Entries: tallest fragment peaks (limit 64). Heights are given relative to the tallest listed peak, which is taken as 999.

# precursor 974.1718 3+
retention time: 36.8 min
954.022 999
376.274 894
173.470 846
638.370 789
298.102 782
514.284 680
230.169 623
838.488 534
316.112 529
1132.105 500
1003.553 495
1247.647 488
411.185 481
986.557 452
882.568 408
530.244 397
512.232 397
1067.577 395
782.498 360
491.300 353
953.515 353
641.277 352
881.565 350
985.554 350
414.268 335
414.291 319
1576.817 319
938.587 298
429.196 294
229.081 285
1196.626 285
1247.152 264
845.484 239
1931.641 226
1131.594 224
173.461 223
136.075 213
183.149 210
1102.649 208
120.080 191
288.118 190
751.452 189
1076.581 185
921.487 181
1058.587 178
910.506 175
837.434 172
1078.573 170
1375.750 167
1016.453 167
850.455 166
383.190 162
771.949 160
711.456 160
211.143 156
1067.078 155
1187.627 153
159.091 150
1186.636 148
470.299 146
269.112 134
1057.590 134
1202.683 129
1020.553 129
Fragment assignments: y1 +K[TMT6plex] = 376.274, y2 +D = 491.300, y3 +F = 638.370, y4 +L = 751.452, y5 +S = 838.488, y6 +F = 985.554, y9²⁺ +K[TMT6plex]EA = 771.949, y10²⁺ +F = 845.484, y12²⁺ +SE = 953.515, y14²⁺ +QV = 1067.078, y15²⁺ +E = 1131.594, b2 +[Acetyl]-AD = 229.081, b3 +S = 316.112, b4 +L = 429.196, b5 +T = 530.244, y16-NH3²⁺ = 1187.627, b3-H2O = 298.102, b4-H2O = 411.185, b5-H2O = 512.232, b6-H2O = 641.277, a3 = 288.118, imm(F) = 120.080, whole tag = 230.169, y15²⁺ iso1 = 1132.105
Peptide call: [Acetyl]-ADSLTEEQVSEFK[TMT6plex]EAFSLFDK[TMT6plex]
Confidence in the match: 90%
Mods: acetylation on the N-terminus, a TMT 6/10/11-plex tag on K13 and a TMT 6/10/11-plex tag on K21 | Elemental formula: C126[13C]8H204N26[15N]2O44 | Theoretical neutral mass: 2919.4795 Da | Precursor error: +4.8 ppm | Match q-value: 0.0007 | Observed mass: 2919.494 Da | Order not shown by the fragments: A1-D2, Q8-V9, S10-E11, K13-A15

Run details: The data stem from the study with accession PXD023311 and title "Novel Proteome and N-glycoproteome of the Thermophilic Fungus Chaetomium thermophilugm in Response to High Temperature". Source organism: Thermochaetoides thermophila. Recorded for this sample: strain: CGMCC 3.17990; material: mycelium; medium: CCM medium; time: 3 days growth; temperature: 30, 50 and 55 °C mixed in one TMT set; fraction: 13. Enzymatic digestion was performed using trypsin. MS/MS on Q Exactive Plus, fragmentation by HCD.